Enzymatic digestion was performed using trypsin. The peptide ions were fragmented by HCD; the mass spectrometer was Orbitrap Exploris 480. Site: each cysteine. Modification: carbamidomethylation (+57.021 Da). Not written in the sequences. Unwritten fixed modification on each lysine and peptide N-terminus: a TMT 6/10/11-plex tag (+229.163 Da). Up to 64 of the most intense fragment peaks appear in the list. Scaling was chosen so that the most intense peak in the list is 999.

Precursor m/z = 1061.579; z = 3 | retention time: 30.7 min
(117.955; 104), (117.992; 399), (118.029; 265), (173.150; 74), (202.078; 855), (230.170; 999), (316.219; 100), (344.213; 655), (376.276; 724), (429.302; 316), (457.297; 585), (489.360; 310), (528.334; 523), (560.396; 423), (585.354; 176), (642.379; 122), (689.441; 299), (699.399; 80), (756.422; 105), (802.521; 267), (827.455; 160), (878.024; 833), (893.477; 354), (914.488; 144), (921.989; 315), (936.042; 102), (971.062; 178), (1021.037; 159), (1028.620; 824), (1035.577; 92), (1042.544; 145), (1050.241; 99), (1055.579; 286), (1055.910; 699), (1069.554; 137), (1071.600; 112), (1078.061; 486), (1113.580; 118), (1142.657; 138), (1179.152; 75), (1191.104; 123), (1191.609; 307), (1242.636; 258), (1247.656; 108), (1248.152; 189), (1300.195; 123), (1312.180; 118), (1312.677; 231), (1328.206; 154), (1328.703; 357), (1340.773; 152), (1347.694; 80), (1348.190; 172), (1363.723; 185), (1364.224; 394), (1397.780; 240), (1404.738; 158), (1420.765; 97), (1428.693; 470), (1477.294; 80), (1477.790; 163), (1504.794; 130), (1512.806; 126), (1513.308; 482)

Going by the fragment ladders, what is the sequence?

Precursor neutral mass is 3181.715 Da (m/z 1061.579, charge state 3+).

From the C-terminus, the y series, with water plus one proton (19.018) as its origin:
y1 376.276: +357.258 = K(+229.16)
y2 489.360: +113.084 = L/I
y3 560.396: +71.036 = A
y4 689.441: +129.045 = E
y5 802.521: +113.080 = L/I
y7 1028.620: +226.099 = a mass that would fit E + P
y8 1142.657: +114.037 = N
y10 1340.773: +198.116 = a mass that would fit P + T
y11 1397.780: +57.007 = G
What remains between the final y ion and the whole peptide (MH+)? 1784.94 = residues not identified by this step

Beginning at a proton (1.007), read the b ions from the N-terminus:
b1 344.213: +343.206 = N with the terminal +229.16
b2 457.297: +113.084 = L/I
b3 528.334: +71.037 = A
b4 585.354: +57.020 = G
b5 642.379: +57.025 = G
b6 699.399: +57.020 = G
b7 756.422: +57.023 = G
b8 827.455: +71.033 = A
b9 914.488: +87.033 = S
b10 1042.544: +128.056 = Q
b11 1113.580: +71.036 = A
b12 1242.636: +129.056 = E
b14 1428.693: +186.057 = a mass that would fit A + D, or E + G

Given the precursor mass, the b ion at 1428.693 and the y ion at 1397.780 break bonds that are 357.26 apart: K(+229.16)

The steps fix NLAGGGGASQAE{186.057}KG{198.116}N{226.099}LEALK, where a mass stands for residues that they leave open. Leu and Ile weigh the same, so both are written L.

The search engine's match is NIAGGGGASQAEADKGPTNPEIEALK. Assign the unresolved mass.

186.057: AD, 186.064 by calculation
198.116: PT, 198.100 by calculation
226.099: PE, 226.095 by calculation
Peptide mass: 3181.719 Da (calculated).

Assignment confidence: 0.99
Peak annotations: 230.170 (whole tag), 316.219 (a1), 344.213 (b1), 376.276 (y1), 429.302 (a2), 457.297 (b2), 489.360 (y2), 528.334 (b3), 560.396 (y3), 585.354 (b4), 642.379 (b5), 689.441 (y4), 699.399 (b6), 756.422 (b7), 802.521 (y5), 827.455 (b8), 878.024 (y12^2), 893.477 (b15^2), 914.488 (b9), 921.989 (b16^2), 971.062 (y14^2), 1021.037 (b18^2), 1028.620 (y7), 1035.577 (y15^2), 1042.544 (b10), 1055.579 (prec-18^3), 1055.910 (prec-17^3), 1069.554 (b19-17^2), 1078.061 (b19^2), 1113.580 (b11), 1142.657 (y8), 1191.104 (b21^2), 1191.609 (b21^2 M+1), 1242.636 (b12), 1247.656 (b22^2), 1248.152 (b22^2 M+1), 1312.180 (b23^2), 1312.677 (b23^2 M+1), 1328.206 (y23^2), 1328.703 (y23^2 M+1), 1340.773 (y10), 1347.694 (b24^2), 1348.190 (b24^2 M+1), 1363.723 (y24^2), 1364.224 (y24^2 M+1), 1397.780 (y11), 1428.693 (b14)